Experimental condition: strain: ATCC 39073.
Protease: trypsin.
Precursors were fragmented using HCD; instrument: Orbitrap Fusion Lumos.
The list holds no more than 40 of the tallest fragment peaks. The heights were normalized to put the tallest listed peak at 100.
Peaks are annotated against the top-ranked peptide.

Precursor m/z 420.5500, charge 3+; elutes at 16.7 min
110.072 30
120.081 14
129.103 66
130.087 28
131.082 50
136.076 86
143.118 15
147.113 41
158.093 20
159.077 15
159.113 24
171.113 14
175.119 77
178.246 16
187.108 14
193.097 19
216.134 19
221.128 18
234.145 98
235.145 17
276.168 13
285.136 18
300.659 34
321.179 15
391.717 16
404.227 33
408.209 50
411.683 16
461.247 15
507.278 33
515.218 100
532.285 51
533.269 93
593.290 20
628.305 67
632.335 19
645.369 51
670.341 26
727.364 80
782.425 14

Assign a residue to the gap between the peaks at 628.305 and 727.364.
The residue matching the gap of 99.059 is valine (V), residue mass 99.068.

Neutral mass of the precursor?
1258.628 Da, i.e. (m/z − 1.00728) × 3.

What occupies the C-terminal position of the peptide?
Arginine (R)

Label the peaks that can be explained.
y1 = 175.119; y2 = 276.168; y3 = 404.227; y4 = 533.269; y5 = 632.335; b5 = 515.218; b6 = 628.305; b7 = 727.364; y1-NH3 = 158.093; y10-NH3++ = 593.290

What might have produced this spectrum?
GGREDLVEQTR 0.99
Likely also present: LGYVSSSK, charge 2, m/z 420.73; its peaks: y1 = 147.113; b2 = 171.113; y2 = 234.145; y3 = 321.179; y4 = 408.209; y5 = 507.278; y6 = 670.341